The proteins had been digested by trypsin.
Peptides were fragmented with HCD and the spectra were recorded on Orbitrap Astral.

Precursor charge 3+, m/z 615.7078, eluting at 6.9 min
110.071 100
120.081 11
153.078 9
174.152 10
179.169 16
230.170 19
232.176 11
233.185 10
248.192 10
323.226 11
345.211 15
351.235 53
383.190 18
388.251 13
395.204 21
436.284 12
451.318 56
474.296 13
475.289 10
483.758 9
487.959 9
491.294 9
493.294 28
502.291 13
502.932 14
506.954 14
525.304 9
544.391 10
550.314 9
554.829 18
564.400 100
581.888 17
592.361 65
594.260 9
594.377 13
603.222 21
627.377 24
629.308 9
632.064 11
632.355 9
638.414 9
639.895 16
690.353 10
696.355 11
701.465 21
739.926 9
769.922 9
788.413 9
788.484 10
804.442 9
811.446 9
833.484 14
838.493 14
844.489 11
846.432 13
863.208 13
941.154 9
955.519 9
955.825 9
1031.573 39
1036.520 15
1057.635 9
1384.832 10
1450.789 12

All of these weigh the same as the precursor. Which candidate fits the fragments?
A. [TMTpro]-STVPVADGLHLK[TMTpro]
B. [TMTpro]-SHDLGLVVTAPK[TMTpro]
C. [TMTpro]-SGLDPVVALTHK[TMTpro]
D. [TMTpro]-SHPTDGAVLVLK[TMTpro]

The answer is A.

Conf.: secure
Assigned peaks: y1 (451.32), y2 (564.40), y3 (701.47), y3(2+) (351.24), y5(2+) (436.28), y7 (1057.64), y9(2+) (627.38), b2 (493.29), b3 (592.36), b5 (788.48), b8 (1031.57), b2-H2O (475.29), b10-H2O(2+) (632.36), int PVAD (383.19), H immonium (110.07)